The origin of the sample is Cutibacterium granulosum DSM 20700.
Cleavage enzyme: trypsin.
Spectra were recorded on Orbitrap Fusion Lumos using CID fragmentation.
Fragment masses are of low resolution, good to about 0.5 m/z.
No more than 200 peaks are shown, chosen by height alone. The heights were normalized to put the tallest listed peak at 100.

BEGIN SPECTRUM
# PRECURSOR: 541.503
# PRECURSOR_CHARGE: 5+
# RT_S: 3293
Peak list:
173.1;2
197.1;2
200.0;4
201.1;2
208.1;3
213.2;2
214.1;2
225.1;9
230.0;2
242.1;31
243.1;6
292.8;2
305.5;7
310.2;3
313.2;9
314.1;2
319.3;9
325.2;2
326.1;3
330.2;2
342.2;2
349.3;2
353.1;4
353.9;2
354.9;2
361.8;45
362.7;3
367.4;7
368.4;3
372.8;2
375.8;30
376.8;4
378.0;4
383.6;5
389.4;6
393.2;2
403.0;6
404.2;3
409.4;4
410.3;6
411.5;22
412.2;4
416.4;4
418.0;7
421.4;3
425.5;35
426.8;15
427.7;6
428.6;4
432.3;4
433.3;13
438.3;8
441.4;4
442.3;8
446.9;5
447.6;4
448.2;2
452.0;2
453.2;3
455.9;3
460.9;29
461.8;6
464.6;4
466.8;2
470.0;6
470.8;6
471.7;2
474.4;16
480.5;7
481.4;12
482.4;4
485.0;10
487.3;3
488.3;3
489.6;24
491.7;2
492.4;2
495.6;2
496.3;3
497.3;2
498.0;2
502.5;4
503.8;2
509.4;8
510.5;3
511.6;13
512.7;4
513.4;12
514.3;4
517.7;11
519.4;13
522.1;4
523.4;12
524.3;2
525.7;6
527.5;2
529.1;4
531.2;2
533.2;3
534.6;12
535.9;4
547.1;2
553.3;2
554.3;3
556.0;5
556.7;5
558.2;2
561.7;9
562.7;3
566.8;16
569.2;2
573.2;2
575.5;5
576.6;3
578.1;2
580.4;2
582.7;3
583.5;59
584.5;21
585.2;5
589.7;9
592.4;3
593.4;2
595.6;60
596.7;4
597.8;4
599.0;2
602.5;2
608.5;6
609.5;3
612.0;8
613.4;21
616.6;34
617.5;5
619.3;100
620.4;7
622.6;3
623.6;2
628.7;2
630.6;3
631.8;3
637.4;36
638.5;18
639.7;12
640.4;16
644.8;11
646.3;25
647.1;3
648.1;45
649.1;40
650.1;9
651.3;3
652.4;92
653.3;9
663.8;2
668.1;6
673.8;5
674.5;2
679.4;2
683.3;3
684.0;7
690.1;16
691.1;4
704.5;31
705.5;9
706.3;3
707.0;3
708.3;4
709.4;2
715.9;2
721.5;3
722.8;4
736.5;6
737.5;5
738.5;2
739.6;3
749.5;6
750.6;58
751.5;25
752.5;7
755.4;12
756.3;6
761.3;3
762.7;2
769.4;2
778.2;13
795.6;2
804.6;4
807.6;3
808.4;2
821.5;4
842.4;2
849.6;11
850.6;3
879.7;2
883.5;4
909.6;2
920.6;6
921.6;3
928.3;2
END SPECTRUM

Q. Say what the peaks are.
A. y8++ at 474.4 | y10++ +SM at 583.5 | y11++ +E at 648.1 | y12++ +L at 704.5 | y14+++ +QM[Oxidation] at 561.7 | y15+++ +T at 595.6 | y17+++ +VA at 652.4 | y20+++ +PVI at 755.4 | b2 +LQ at 242.1 | b3 +A at 313.2 | b6 +KPV at 637.4 | b6++ at 319.3 | b7 +I at 750.6 | b7++ at 375.8 | b8 +V at 849.6 | b8++ at 425.5 | b9 +A at 920.6 | b9++ at 460.9 | b10++ +T at 511.6 | b2-NH3 at 225.1 | y16+++ or b6-H2O at 619.3 | b6 iso1 at 638.5 | b7 iso1 at 751.5 | b8 iso1 at 850.6 | b9 iso1 at 921.6

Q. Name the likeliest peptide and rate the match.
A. {"LQAKPVIVATQM[Oxidation]LESMIHAPRPTR": 0.99}

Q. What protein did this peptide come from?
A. Pyruvate kinase (L860_01990, A0A9X5LWA9), residues 253 to 276 (other genes whose proteins hold it: 1).

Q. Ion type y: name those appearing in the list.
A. y8, y10, y11, y12, y14, y15, y17 and y20.